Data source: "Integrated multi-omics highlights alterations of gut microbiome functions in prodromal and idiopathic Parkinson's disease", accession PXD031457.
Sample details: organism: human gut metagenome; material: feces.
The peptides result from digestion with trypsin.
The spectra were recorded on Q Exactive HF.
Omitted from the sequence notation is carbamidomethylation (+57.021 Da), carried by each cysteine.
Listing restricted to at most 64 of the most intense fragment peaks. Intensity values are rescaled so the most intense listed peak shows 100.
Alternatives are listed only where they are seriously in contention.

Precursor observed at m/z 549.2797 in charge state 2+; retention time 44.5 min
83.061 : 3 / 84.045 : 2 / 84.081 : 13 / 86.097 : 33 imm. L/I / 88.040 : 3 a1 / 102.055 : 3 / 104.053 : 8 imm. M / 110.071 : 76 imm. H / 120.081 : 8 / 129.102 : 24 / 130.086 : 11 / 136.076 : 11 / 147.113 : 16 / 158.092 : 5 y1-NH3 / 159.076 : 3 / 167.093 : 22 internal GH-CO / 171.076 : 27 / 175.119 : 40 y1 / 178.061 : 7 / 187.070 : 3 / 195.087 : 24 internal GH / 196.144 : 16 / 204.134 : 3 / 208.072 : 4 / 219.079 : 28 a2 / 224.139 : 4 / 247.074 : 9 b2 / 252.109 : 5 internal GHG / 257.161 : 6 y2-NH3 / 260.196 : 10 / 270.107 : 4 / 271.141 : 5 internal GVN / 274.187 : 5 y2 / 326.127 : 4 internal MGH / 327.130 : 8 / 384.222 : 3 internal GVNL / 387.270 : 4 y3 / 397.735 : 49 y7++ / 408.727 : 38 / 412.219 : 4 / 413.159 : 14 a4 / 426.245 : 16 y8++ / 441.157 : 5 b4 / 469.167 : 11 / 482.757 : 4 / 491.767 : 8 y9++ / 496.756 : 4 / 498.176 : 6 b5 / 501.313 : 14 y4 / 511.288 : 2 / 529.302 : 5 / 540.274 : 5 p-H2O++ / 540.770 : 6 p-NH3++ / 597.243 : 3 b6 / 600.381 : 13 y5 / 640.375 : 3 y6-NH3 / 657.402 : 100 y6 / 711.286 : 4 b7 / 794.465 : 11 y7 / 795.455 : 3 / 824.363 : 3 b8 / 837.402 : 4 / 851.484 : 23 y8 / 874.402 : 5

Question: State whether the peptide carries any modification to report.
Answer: No modification to report.

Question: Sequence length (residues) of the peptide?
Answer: Residue count: 10.

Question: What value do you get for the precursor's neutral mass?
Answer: 1096.545 Da; that is (m/z − 1.00728) times 2.

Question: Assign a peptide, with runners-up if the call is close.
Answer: DMGHGVNLVR (secure, 99%)